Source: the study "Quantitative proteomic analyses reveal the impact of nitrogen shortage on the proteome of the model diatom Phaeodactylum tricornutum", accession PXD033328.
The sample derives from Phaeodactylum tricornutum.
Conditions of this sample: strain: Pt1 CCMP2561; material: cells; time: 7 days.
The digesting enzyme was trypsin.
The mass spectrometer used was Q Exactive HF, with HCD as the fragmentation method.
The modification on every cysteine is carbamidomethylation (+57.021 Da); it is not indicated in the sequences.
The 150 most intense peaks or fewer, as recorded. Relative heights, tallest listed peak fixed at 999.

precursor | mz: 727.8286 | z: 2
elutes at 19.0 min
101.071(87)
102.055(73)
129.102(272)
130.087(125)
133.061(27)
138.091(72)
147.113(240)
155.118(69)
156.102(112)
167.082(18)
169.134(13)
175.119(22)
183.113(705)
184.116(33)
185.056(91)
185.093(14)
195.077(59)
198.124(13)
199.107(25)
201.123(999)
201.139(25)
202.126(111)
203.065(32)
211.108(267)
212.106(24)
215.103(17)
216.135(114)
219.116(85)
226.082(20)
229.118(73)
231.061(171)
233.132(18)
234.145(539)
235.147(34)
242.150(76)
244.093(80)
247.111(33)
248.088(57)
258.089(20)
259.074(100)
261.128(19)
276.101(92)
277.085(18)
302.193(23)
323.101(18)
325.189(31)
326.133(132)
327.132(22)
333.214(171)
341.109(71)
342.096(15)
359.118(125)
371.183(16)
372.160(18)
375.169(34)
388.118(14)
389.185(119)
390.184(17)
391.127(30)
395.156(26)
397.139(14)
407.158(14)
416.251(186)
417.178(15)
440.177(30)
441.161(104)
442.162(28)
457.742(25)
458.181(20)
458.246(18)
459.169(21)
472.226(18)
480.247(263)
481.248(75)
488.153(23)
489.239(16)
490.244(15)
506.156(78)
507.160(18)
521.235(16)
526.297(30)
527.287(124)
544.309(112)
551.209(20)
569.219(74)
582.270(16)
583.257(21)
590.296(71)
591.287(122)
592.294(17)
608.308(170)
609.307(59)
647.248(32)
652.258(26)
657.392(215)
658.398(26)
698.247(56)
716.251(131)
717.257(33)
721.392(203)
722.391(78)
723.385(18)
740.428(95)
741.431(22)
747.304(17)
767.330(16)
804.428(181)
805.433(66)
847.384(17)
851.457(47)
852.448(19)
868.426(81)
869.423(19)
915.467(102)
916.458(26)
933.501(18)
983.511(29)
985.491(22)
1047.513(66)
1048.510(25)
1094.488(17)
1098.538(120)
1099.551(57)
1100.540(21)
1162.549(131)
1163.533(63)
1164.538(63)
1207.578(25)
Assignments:
ion	m/z
y1	147.113
y2	234.145
y3	333.214
y4	480.247
y5	608.308
y6	721.392
y7	868.426
b2	229.118
b4	459.169
y1-H2O	129.102
y1-NH3	130.087
y2-H2O	216.135
y4-CH4SO	416.251
y5-CH4SO	544.309
y5-H2O	590.296
y6-CH4SO	657.392
y7-CH4SO	804.428
y9-CH4SO	1047.513
y9-NH3	1094.488
b2-H2O	211.108
b3-H2O	326.133
b4-H2O	441.161
b5-H2O	569.219
b6-H2O	716.251
a1	102.055
a2	201.123
int DD-CO	203.065
int VD	215.103
int M(ox)V-CO	219.116
int DD	231.061
int M(ox)L-CO	233.132
int LQ	242.150
int DQ	244.093
int M(ox)V	247.111
int M(ox)L	261.128
int QM(ox)	276.101
int DDQ	359.118
int QM(ox)V	375.169
int QM(ox)L	389.185
int DQM(ox)	391.127
int DDQM(ox)	506.156
immonium Q	101.071
a2 isotope	202.126
y2 isotope	235.147
b4-H2O isotope	442.162
y4 isotope	481.248
int DDQM(ox) isotope	507.160
y5 isotope	609.307
y6-CH4SO isotope	658.398
b6-H2O isotope	717.257
y6 isotope	722.391
y7-CH4SO isotope	805.433
y7 isotope	869.423
y9-CH4SO isotope	1048.510
Potential peptides:
- EVDDQM(ox)LQM(ox)VSK (confidence 99%)
Mods: oxidation on M6 and oxidation on M9; Chemical formula: C58H99N15O24S2; Monoisotopic mass: 1453.6429 Da; Mass error: -0.2 ppm; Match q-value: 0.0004